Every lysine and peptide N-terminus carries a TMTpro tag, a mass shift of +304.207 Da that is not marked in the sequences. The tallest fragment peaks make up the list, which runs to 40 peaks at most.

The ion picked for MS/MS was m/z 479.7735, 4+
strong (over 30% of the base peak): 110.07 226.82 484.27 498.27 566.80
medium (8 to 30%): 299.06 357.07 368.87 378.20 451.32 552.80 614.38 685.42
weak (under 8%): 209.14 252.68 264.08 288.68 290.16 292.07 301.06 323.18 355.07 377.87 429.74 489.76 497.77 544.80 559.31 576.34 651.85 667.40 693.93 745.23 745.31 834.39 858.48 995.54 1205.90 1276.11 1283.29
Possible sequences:
* RDPQGHHVAYK	very high
Modifications: only the fixed ones; Formula: C73[13C]14H136N22[15N]4O22; Calculated monoisotopic mass: 1915.0674 Da; Precursor mass error: -1.3 ppm; Intensity explained: 58%; Backbone bonds with an ion: 7 of 10; Residues the ladder does not order: R1-D2, P3-G5
Assigned peaks: {"y1": 451.32, "y2": 614.38, "y3": 685.42, "b2": 576.34, "b2++": 288.68, "b5": 858.48, "b5++": 429.74, "b6": 995.54, "b6++": 498.27, "b7++": 566.80, "b7+++": 378.20, "b9++": 651.85, "b2-NH3": 559.31, "b6-NH3++": 489.76, "immonium H": 110.07}

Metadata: enzyme=trypsin. The peptides were measured on Orbitrap Fusion Lumos.